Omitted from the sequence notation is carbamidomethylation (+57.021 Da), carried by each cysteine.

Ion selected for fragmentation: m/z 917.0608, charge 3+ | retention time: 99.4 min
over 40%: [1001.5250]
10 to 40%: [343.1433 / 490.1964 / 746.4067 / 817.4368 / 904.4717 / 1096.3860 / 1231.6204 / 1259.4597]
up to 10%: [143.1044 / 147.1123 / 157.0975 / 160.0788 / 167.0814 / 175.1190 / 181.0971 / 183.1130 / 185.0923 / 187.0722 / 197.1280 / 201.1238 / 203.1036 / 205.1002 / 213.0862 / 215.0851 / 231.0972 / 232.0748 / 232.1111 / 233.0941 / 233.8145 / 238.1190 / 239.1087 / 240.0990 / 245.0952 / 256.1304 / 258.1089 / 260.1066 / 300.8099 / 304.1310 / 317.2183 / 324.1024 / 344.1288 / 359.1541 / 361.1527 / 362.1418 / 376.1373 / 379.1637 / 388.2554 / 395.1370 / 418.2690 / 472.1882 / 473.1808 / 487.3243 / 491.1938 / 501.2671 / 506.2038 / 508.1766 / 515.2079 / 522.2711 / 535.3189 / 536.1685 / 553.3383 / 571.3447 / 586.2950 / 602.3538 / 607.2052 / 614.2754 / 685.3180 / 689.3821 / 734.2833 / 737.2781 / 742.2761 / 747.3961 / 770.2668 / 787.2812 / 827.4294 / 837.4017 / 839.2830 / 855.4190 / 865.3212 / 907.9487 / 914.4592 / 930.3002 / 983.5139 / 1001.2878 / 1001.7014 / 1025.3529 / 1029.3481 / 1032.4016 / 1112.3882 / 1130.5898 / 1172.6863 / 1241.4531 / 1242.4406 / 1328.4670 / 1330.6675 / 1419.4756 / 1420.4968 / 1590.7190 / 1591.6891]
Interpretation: MTEQPM(ox)MCAYCVTEPSAGSDVAGIK
Certainty: 0.95
Close rivals: MTEQPMM(ox)CAYCVTEPSAGSDVAGIK (0.05)
The site of the modification is ambiguous.
Chemical formula: C112H181N29O41S5; Calculated mass: 2748.1573 Da; Precursor mass error: +1.2 ppm; Cleavages seen: 21 of 24; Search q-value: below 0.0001; Source protein: Medium-chain specific acyl-CoA dehydrogenase, mitochondrial (Acadm, P08503); Taxon: Rattus norvegicus; Observed mass: 2748.161 Da; Order not shown by the fragments: M1-T2, P5-M6, G23-I24
Peak annotations (first sequence):
* 147.1123 = y1
* 157.0975 = internal PS-CO
* 167.0814 = internal PS-H2O
* 183.1130 = internal VT-H2O
* 185.0923 = internal PS
* 201.1238 = internal VT
* 203.1036 = internal TE-CO
* 205.1002 = a2
* 213.0862 = internal TE-H2O
* 215.0851 = b2-H2O
* 231.0972 = internal TE
* 232.0748 = internal CA
* 232.1111 = internal CV-CO
* 233.0941 = b2
* 238.1190 = internal PSA-H2O
* 240.0990 = internal EQ-H2O
* 245.0952 = internal PM(ox)
* 256.1304 = internal PSA
* 258.1089 = internal EQ
* 260.1066 = internal CV
* 317.2183 = y3
* 324.1024 = internal YC
* 343.1433 = internal CVT-H2O
* 344.1288 = b3-H2O
* 359.1541 = internal TEQ
* 361.1527 = internal CVT
* 362.1418 = b3
* 376.1373 = internal PM(ox)M
* 388.2554 = y4
* 395.1370 = internal CAY
* 472.1882 = b4-H2O
* 487.3243 = y5
* 490.1964 = b4
* 501.2671 = y11++
* 515.2079 = internal PSAGSD
* 536.1685 = internal PM(ox)MC
* 602.3538 = y6
* 607.2052 = internal PM(ox)MCA
* 689.3821 = y7
* 734.2833 = b6
* 746.4067 = y8
* 770.2668 = internal PM(ox)MCAY
* 817.4368 = y9
* 865.3212 = b7
* 904.4717 = y10
* 983.5139 = y11-H2O
* 1001.5250 = y11
* 1025.3529 = b8
* 1096.3860 = b9
* 1130.5898 = y12
* 1231.6204 = y13
* 1241.4531 = b10-H2O
* 1242.4406 = b10-NH3
* 1259.4597 = b10
* 1330.6675 = y14
* 1419.4756 = b11

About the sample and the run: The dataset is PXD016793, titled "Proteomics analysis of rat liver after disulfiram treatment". Source organism: Rattus norvegicus. Experimental condition: strain: Sprague-Dawley; material: liver; treatment: none (standard diet alone); dose: 0 mg/kg body weight; medium: standard diet; time: 12 weeks. Digested with trypsin. Fragmentation was carried out by HCD, with Q Exactive as the instrument.